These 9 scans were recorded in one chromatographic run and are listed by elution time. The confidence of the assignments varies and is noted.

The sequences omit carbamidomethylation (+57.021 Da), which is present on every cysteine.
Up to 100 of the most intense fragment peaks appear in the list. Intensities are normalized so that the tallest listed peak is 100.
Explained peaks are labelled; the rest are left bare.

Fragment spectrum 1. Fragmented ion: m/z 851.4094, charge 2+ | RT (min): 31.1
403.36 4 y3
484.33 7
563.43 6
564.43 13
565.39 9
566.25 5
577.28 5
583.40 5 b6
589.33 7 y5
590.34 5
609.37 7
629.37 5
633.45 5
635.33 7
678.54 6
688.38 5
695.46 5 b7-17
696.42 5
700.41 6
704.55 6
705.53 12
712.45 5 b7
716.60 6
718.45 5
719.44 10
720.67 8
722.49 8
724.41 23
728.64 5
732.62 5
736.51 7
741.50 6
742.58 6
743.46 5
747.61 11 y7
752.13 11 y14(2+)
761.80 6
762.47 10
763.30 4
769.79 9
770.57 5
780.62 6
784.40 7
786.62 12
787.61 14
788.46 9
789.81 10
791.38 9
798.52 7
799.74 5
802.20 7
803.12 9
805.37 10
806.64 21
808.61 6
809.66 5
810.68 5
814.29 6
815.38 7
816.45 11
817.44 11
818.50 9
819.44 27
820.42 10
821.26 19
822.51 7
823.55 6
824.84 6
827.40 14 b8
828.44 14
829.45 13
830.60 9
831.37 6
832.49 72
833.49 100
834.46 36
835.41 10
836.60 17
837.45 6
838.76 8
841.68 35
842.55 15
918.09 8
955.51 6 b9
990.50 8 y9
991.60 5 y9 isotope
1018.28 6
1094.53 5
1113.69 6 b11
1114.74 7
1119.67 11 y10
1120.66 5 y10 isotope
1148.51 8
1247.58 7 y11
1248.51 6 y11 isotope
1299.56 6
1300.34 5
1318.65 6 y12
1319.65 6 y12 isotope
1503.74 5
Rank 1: AQALAQEDQSAGEVER
Posterior probability: 0.90
Other possibilities: none

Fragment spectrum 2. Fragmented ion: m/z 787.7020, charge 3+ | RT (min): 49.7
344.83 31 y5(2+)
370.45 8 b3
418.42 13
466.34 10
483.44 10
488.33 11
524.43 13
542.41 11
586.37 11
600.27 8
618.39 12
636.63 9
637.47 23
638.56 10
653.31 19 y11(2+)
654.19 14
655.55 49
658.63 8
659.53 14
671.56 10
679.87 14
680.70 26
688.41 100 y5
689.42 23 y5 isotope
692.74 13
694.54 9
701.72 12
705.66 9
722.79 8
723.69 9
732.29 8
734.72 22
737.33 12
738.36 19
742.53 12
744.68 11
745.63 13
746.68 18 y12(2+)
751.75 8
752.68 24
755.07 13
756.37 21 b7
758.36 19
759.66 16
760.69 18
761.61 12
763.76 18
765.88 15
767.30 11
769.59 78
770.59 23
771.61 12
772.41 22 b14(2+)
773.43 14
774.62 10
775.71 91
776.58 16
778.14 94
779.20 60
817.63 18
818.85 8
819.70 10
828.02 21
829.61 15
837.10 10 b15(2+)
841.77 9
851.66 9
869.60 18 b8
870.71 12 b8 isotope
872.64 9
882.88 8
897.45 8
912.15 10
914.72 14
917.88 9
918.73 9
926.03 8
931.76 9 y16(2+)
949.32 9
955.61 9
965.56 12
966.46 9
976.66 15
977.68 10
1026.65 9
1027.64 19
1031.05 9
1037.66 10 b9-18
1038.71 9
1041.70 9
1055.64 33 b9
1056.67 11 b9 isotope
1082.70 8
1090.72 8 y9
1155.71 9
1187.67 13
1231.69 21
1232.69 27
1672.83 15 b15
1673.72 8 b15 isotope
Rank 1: QIQEGTVLWSQDGTEPQQCR at M+1
Posterior probability: 0.98
Other possibilities: none

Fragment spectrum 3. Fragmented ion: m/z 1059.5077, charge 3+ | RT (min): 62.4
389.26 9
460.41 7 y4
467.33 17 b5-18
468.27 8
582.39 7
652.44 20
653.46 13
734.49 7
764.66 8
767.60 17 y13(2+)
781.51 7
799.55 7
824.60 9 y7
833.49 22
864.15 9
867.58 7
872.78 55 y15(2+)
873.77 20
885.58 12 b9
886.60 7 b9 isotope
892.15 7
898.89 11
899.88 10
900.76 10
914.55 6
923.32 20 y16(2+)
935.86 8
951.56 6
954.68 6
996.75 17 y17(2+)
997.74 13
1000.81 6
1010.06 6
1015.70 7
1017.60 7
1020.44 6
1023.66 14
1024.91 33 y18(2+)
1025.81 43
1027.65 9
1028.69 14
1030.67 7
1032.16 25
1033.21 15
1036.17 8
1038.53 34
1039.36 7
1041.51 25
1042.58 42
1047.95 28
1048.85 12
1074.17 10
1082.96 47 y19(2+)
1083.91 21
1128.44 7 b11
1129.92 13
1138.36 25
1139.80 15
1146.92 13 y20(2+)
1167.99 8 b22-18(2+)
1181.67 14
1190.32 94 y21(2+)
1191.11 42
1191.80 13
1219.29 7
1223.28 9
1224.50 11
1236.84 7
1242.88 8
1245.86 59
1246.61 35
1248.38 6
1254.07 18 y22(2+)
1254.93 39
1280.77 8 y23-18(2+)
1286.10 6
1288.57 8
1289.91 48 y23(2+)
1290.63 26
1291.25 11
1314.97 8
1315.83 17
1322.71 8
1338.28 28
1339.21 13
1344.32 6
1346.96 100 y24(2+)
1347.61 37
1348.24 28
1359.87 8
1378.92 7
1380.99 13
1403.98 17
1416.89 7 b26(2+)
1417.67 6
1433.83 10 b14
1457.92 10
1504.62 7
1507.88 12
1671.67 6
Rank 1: EGANINAQSQN[+0.9840]GFTPLYM[+15.9949]AAQENHIDVVK
Posterior probability: 0.85
Other possibilities: EGANINAQSQNGFTPLYM[+15.9949]AAQEN[+0.9840]HIDVVK (0.05)

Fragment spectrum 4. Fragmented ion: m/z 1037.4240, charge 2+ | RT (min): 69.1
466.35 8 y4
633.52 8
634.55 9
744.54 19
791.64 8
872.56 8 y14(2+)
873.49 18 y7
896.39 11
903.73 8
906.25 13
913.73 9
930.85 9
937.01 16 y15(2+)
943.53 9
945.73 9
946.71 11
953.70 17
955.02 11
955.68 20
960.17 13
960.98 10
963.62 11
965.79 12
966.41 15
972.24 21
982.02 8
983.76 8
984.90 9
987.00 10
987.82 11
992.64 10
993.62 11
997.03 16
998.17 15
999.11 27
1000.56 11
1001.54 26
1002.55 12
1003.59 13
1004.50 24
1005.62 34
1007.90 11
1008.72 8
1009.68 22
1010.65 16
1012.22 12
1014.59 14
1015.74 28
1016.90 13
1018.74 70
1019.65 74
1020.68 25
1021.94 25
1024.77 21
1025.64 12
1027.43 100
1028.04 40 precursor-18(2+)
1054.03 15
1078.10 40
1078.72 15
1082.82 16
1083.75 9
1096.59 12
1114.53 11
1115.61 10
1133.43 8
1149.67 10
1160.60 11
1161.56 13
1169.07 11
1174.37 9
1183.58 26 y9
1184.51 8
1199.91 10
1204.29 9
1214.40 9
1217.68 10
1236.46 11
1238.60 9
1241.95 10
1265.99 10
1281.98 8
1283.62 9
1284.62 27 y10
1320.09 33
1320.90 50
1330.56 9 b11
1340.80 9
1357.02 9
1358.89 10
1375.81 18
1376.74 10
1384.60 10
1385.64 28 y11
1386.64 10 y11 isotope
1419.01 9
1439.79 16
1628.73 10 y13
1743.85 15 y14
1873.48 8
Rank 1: SNEN[+0.9840]GWTTFYEYDSFGR
Posterior probability: 0.95
Other possibilities: none

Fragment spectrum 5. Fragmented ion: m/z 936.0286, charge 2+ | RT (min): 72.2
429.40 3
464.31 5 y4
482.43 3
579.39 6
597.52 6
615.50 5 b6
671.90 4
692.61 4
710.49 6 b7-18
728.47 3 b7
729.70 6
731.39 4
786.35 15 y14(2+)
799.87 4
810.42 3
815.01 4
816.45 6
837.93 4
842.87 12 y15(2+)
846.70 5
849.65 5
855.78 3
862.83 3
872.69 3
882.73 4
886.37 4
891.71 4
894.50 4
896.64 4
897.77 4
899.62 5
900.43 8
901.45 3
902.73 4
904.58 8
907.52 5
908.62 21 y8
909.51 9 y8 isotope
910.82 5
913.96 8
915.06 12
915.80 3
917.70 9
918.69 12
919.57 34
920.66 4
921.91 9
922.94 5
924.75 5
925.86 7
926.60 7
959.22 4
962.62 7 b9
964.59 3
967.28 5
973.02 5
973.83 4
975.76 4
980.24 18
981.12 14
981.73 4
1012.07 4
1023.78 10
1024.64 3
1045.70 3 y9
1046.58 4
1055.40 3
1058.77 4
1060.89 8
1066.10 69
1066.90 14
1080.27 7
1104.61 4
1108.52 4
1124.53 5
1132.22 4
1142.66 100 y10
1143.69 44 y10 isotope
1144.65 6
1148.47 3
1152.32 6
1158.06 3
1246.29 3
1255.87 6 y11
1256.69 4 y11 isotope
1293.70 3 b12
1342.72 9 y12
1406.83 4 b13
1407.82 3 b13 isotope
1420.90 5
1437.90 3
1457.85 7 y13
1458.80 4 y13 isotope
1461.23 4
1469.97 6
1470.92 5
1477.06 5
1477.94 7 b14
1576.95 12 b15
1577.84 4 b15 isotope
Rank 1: SVILDSLPHPYAIAVFK at M+1
Posterior probability: 0.99
Other possibilities: none

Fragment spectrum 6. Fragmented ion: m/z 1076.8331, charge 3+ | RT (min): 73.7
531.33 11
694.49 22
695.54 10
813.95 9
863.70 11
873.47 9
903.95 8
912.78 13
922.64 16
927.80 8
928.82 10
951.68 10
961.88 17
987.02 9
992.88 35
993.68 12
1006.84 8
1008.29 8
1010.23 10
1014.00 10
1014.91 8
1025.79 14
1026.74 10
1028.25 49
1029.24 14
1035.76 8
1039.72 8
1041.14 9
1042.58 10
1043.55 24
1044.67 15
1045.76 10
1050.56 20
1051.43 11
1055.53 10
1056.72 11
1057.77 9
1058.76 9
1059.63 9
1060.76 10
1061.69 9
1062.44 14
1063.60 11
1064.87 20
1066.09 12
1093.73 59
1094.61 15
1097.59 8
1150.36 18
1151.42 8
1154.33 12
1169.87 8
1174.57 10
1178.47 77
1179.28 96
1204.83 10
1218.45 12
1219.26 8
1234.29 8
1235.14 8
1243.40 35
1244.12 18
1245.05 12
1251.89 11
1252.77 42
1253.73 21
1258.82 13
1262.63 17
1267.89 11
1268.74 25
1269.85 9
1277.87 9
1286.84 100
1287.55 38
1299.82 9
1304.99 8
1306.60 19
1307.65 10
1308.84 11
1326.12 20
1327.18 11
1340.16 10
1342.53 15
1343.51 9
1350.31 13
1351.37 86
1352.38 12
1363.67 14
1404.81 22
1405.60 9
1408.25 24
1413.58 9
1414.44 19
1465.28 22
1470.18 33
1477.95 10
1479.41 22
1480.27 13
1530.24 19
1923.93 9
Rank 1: unassigned

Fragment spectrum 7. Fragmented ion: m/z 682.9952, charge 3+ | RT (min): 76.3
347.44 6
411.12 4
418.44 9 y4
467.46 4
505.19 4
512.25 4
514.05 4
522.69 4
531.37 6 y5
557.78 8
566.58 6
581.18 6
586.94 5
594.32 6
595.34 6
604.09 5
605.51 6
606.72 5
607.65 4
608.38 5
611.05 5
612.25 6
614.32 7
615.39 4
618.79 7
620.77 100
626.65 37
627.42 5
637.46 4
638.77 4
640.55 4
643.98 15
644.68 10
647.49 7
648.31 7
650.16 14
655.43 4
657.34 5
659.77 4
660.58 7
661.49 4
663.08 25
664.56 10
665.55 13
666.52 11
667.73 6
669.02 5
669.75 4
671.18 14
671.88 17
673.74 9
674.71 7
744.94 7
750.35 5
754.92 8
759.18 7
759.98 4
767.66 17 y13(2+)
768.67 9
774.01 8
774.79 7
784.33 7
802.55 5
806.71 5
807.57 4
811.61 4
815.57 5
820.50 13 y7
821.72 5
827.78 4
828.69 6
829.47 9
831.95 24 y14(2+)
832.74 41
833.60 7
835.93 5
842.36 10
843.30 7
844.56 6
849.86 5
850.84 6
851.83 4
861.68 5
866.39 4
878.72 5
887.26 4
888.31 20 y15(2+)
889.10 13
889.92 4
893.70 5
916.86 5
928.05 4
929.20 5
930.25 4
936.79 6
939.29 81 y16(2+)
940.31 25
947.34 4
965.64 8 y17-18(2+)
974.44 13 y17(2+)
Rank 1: VATLEQSYEALCELAATR with a sodium ion in place of a proton (+21.982 Da) (unlocalised)
Posterior probability: 0.90
Other possibilities: none

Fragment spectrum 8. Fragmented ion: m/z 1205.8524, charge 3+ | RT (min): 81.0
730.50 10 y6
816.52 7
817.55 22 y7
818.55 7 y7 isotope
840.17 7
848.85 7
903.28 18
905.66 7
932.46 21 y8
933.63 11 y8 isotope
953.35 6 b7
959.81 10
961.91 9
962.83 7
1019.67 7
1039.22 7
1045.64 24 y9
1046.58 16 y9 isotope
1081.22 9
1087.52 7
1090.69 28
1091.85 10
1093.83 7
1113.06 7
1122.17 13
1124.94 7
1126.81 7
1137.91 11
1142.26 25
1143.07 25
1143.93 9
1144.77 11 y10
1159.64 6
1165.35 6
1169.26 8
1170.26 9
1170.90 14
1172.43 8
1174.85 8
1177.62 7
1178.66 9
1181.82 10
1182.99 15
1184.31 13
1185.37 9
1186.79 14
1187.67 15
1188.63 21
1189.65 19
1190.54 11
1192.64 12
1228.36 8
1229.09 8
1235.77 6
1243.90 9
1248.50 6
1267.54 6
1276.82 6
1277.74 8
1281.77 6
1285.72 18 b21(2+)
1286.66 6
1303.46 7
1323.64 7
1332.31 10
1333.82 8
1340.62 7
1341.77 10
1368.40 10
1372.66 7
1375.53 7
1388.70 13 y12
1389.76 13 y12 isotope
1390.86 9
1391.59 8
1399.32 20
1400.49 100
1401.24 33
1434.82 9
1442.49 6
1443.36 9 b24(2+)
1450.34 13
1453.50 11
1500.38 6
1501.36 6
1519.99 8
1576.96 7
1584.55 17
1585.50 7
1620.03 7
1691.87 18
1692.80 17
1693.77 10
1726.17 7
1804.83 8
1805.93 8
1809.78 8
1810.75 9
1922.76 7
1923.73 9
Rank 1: EHFCDYTEDELNEILNGM[+15.9949]DEVLDSPEDLEK at M+1
Posterior probability: 0.70
Other possibilities: EHFCDYTEDELNEILN[+0.9840]GM[+15.9949]DEVLDSPEDLEK (0.15); something else (0.15)

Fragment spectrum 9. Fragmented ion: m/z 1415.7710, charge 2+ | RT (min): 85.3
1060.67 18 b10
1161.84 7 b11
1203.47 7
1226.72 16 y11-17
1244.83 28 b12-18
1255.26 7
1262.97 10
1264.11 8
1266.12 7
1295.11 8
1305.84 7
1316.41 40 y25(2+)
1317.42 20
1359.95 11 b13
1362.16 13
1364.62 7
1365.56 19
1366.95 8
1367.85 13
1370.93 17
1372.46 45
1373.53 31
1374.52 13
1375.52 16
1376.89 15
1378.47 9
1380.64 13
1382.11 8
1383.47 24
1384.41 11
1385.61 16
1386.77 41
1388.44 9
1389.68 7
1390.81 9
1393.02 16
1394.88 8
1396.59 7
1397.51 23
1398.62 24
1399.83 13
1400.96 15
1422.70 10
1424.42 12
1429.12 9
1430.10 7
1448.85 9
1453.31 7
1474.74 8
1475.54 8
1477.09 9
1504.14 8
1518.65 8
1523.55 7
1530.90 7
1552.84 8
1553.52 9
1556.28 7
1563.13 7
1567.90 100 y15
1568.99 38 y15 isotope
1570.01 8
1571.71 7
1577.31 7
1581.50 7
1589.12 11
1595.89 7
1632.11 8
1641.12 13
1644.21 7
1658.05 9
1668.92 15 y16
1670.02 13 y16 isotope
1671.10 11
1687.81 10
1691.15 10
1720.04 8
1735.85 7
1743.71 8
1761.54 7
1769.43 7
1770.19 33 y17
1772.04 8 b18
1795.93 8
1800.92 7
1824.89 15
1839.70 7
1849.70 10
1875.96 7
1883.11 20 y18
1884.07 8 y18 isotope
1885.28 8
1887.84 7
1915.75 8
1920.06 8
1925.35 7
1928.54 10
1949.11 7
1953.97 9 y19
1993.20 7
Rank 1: TPPPELLQALTTPGGLGQLTLVQEEAR at M+1
Posterior probability: 0.75
Other possibilities: something else (0.25)

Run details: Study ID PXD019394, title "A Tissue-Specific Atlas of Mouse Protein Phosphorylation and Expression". The sample originates from Mus musculus. Conditions of this sample: run type: fraction series; material: brain; extract: whole proteome, in-gel tryptic digest; fraction: 2. Enzyme used for proteolysis: trypsin. MS2 spectra: CID, acquired on LTQ Orbitrap. Low-resolution MS/MS; allow 0.5 m/z on fragment masses.